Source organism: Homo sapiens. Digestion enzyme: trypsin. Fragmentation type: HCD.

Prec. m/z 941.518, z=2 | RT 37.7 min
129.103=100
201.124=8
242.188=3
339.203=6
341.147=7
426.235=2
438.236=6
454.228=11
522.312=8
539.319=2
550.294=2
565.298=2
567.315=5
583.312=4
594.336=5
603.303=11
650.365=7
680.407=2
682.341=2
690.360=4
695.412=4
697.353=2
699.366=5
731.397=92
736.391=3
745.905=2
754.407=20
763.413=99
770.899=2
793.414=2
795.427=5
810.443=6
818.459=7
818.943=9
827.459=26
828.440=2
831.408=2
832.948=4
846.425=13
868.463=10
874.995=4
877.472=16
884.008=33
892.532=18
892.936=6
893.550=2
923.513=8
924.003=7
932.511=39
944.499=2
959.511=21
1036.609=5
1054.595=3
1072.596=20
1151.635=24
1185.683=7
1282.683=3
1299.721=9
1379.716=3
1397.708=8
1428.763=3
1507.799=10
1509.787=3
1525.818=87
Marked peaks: 438.236 y4; 594.336 y5; 731.397 y6; 846.425 y7; 959.511 y8; 1072.596 y9; 1185.683 y10; 1299.721 y11; 650.365 y11^2; 1428.763 y12; 1525.818 y13; 763.413 y13^2; 827.459 y14^2; 884.008 y15^2; 583.312 b5; 697.353 b6; 810.443 b7; 1036.609 b9; 1151.635 b10; 832.948 b14^2; 868.463 b15^2; 129.103 y1-H2O; 1507.799 y13-H2O; 754.407 y13-H2O^2; 818.459 y14-H2O^2; 818.943 y14-NH3^2; 874.995 y15-H2O^2; 339.203 b3-H2O; 565.298 b5-H2O; 793.414 b7-NH3; 567.315 b10-H2O^2; 201.124 a2; 932.511 p-H2O^2; 242.188 internal LK; 341.147 internal PEN; 454.228 internal PENL
Possible identities:
1) DLKPENLILDHRGYAK [0.99]
Chemical formula: C84H136N24O25; Intensity explained: 84%; Protein match: cGMP-dependent protein kinase 1 (PRKG1, Q13976); Species: Homo sapiens; Precursor neutral mass: 1881.021 Da; Residues whose order the peaks leave open: G13-Y14